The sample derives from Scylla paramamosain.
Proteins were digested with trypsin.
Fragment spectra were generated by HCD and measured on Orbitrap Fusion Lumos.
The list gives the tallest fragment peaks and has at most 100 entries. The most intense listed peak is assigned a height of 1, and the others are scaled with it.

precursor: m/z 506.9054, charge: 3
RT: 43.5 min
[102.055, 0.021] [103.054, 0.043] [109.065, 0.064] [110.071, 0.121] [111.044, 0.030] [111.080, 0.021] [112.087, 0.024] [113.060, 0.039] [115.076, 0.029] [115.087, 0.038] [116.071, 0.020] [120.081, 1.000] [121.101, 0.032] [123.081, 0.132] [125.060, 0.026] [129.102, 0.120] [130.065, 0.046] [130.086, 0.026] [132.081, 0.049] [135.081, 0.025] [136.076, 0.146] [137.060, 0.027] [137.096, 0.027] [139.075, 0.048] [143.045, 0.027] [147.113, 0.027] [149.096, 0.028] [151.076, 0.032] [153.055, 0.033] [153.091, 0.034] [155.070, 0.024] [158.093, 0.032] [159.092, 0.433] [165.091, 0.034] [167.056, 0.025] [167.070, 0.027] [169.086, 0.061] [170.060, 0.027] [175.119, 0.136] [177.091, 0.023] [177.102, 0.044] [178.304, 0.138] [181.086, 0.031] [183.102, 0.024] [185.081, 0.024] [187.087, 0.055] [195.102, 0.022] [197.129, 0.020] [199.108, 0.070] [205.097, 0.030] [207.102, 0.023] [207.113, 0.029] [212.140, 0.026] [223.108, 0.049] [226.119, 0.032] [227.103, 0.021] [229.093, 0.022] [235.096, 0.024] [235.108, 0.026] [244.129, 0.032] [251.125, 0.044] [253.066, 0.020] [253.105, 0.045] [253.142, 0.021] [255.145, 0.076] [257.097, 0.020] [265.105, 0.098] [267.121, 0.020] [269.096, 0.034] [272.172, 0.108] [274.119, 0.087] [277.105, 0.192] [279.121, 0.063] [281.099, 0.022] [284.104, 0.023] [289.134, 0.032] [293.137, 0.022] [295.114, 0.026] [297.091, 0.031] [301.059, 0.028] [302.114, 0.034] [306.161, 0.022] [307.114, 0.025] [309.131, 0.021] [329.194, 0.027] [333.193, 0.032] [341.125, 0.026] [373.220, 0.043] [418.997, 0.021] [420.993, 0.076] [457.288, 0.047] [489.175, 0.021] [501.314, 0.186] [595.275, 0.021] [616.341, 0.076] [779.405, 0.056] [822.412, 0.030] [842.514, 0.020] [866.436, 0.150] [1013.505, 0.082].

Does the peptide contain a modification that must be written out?
No, nothing to report.

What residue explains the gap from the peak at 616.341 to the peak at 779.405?
Observed difference: 163.064. Matching residue: tyrosine (Y). Residue mass: 163.063.

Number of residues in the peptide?
The peptide has 12 residues.

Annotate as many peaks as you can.
y(1) +R = 175.119, y(2) +P = 272.172, y(3) +T = 373.220, y(4) +K = 501.314, y(5) +D = 616.341, y(6) +Y = 779.405, y(7) +S = 866.436, y(8) +F = 1013.505, b(2) +FG = 205.097, y(1)-NH3 = 158.093, y(2)-NH3 = 255.145, b(2)-H2O = 187.087, b(3)-H2O = 302.114, a(2) = 177.102, internal-TP = 199.108, internal-FS-CO = 207.113, internal-FS = 235.108, internal-DK = 244.129, R-NH3 immonium = 112.087, F immonium = 120.081, Y immonium = 136.076, W immonium = 159.092

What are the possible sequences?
{"FGDWFSYDKTPR": 0.99}

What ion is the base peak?
The peak at m/z 120.081 is the ion F immonium, which here means the immonium ion of phenylalanine.

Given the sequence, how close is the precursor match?
The theoretical value, m/z 506.9053, yields a relative error of +0.3 ppm.

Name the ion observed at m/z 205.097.
For m/z 205.097, the assignment is b(2): the first 2 residues (FG), charge 1+.